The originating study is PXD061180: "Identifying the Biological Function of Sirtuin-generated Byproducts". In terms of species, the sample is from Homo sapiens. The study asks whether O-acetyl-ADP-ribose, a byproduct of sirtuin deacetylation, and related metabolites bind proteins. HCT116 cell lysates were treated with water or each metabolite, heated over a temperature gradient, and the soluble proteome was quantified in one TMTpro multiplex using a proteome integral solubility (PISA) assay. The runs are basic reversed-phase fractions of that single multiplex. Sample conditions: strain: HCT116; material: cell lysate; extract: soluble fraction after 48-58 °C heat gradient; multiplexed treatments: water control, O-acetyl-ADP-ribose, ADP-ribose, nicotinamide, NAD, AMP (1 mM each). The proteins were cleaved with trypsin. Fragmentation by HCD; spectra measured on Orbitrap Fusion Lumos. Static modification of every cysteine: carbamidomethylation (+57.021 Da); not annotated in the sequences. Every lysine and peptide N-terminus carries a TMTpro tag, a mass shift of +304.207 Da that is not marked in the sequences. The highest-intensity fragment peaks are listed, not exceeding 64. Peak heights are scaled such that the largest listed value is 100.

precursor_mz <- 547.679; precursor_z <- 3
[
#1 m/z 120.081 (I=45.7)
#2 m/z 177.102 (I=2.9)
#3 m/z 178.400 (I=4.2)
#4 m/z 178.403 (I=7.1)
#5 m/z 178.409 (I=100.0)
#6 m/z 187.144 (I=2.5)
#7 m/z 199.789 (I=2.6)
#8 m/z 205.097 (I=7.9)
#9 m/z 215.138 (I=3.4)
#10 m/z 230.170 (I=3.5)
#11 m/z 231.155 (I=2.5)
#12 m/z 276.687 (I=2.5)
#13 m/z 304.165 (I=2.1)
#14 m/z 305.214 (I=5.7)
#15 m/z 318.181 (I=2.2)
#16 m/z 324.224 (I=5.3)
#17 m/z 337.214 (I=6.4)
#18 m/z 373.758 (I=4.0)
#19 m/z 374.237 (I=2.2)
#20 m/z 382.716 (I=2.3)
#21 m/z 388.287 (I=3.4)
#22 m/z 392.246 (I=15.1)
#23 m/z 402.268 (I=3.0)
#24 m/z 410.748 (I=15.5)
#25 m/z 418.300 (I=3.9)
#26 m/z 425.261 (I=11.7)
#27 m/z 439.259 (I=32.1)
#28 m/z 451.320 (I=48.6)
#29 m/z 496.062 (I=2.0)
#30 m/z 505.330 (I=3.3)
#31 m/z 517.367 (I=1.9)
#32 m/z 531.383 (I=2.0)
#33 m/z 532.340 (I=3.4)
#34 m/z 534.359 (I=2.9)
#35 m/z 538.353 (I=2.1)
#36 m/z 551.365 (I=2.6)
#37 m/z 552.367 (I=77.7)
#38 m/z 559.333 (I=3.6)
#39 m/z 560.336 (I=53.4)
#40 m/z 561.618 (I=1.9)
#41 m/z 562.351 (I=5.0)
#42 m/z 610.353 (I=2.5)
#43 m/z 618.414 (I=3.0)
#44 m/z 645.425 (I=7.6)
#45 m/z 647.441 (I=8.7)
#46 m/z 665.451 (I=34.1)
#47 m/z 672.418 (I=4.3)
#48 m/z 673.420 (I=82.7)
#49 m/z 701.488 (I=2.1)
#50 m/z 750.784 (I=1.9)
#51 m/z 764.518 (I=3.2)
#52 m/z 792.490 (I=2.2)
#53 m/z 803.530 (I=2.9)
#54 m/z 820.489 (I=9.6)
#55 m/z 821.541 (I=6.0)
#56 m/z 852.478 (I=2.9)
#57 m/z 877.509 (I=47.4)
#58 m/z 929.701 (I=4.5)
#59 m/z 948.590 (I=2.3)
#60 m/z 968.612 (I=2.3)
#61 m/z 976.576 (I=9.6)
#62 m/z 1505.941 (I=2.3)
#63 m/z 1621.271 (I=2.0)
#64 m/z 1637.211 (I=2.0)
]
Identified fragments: y1 451.320; y2 552.367; y2^2 276.687; y3 665.451; y4 764.518; y5 821.541; y6 968.612; b1 392.246; b3 560.336; b4 673.420; b5 820.489; b6 877.509; b7 976.576; y2-H2O 534.359; y3-H2O 647.441; y3-H2O^2 324.224; y4-H2O^2 373.758; y5-H2O 803.530; y5-H2O^2 402.268; a3 532.340; a4 645.425; a5 792.490; int FG-CO 177.102; int LT-CO 187.144; int FG 205.097; int LT 215.138; int FGV 304.165; int IFG 318.181; Imm-F 120.081; intact tag 305.214
Top candidate: SPAIFGVLTK
P(correct): 99%
Chemical formula: C65[13C]14H131N13[15N]4O19
Calculated mass: 1640.0158 Da
Intensity explained: 67%
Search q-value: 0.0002
Source protein: Serine/threonine-protein kinase ATR (ATR, Q13535)
Species: Homo sapiens